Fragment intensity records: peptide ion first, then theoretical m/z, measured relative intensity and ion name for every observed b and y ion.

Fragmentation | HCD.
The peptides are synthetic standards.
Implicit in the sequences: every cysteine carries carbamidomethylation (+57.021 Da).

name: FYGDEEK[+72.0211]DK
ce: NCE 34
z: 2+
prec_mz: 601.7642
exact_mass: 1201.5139
peakList:
  147.113: 5  # y1
  262.140: 7  # y2
  311.139: 6  # b2
  368.160: 1  # b3
  462.256: 17  # y3
  483.187: 1  # b4
  528.230: 2  # y8++
  591.298: 11  # y4
  720.341: 16  # y5
  835.368: 9  # y6
  892.389: 100  # y7
  1055.453: 25  # y8

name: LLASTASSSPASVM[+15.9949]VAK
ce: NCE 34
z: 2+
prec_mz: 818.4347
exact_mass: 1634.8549
peakList:
  147.113: 27  # y1
  218.150: 36  # y2
  298.213: 1  # b3
  317.218: 20  # y3
  721.391: 2  # y7
  731.393: 2  # b8
  818.425: 100  # b9
  905.476: 2  # y9
  992.508: 1  # y10
  1073.547: 3  # b12
  1319.651: 29  # b14
  1418.720: 7  # b15
  1489.757: 5  # b16

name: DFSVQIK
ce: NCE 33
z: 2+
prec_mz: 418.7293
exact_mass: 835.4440
peakList:
  147.113: 24  # y1
  244.166: 1  # y4++
  260.197: 38  # y2
  263.103: 13  # b2
  350.135: 3  # b3
  388.255: 20  # y3
  487.324: 22  # y4
  574.356: 100  # y5
  721.424: 2  # y6

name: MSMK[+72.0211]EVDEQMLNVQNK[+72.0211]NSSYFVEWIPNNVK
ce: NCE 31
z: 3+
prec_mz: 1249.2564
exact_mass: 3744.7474
peakList:
  147.113: 13  # y1
  246.181: 2  # y2
  360.224: 3  # y3
  474.267: 6  # y4
  550.236: 4  # b4
  571.320: 100  # y5
  684.404: 19  # y6
  704.867: 6  # y11++
  848.920: 4  # y14++
  870.483: 22  # y7
  999.526: 23  # y8
  1098.594: 14  # y9
  1126.006: 4  # b18++
  1245.663: 10  # y10
  1408.726: 6  # y11
  1582.790: 3  # y13
  1696.833: 28  # y14
  1698.824: 3  # y27++

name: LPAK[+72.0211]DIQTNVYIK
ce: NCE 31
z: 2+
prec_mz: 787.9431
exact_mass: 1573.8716
peakList:
  147.113: 56  # y1
  211.144: 19  # b2
  260.197: 60  # y2
  282.181: 13  # b3
  369.213: 37  # y6++
  419.737: 7  # b7++
  423.260: 43  # y3
  470.261: 6  # b8++
  482.297: 17  # b4
  522.329: 9  # y4
  527.282: 14  # b9++
  576.817: 10  # b10++
  597.324: 17  # b5
  636.372: 6  # y5
  647.356: 13  # y10++
  710.408: 6  # b6
  731.401: 100  # y12++
  737.419: 21  # y6
  838.467: 11  # b7
  865.478: 19  # y7
  939.515: 3  # b8
  978.562: 21  # y8
  1093.589: 34  # y9
  1152.626: 13  # b10
  1293.705: 24  # y10
  1315.689: 4  # b11
  1364.742: 31  # y11

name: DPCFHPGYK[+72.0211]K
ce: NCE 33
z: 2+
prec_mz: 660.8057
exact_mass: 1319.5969
peakList:
  147.113: 12  # y1
  213.087: 8  # b2
  332.687: 1  # y5++
  347.229: 22  # y2
  401.216: 2  # y6++
  474.751: 1  # y7++
  510.292: 6  # y3
  567.314: 12  # y4
  664.366: 100  # y5
  801.425: 19  # y6
  948.494: 18  # y7

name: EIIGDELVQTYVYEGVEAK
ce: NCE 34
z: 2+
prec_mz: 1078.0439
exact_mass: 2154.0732
peakList:
  147.113: 100  # y1
  218.150: 40  # y2
  243.134: 13  # b2
  356.218: 30  # b3
  446.261: 13  # y4
  900.439: 14  # y16++
  997.520: 50  # b9
  1057.520: 19  # y9
  1498.779: 15  # y13
  1523.763: 16  # b13
  1742.848: 59  # y15
  1799.870: 63  # y16